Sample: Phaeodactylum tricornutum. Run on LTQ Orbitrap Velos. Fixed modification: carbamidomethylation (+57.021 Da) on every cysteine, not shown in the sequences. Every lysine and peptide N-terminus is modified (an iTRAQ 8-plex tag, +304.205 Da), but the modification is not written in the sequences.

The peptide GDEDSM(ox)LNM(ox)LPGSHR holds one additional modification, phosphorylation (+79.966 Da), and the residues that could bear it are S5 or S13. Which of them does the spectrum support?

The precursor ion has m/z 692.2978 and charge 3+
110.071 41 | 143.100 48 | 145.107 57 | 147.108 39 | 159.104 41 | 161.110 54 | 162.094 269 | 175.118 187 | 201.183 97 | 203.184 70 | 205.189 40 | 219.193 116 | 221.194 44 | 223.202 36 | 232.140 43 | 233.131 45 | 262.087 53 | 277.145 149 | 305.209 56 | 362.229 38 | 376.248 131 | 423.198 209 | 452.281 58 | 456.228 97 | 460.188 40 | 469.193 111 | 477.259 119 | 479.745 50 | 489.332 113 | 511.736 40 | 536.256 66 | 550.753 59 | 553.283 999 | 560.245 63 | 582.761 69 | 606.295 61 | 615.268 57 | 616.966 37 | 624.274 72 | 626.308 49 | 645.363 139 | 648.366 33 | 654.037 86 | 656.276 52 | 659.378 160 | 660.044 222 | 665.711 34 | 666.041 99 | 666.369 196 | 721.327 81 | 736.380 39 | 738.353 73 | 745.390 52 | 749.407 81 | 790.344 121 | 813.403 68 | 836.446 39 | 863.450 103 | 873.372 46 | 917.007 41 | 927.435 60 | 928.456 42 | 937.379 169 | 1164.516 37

The modification is on S5: GDEDS(ph)M(ox)LNM(ox)LPGSHR. The assignment to S5 agrees with y5++ at 277.145, y5 at 553.283 and y6 at 666.369, while the assignment to S13 does not.

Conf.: near certain
Ion assignments:
110.071: H immonium
175.118: y1
262.087: internal NM(ox)
277.145: y5++
305.209: whole tag
362.229: b1
456.228: y4
477.259: b2
536.256: y5-NH3
553.283: y5
606.295: b3
648.366: y6-H2O
666.369: y6
721.327: b4
749.407: y7-CH4SO
790.344: b5-H3PO4
813.403: y7
863.450: y8-CH4SO
927.435: y8
937.379: b6-H3PO4
1164.516: b8-H3PO4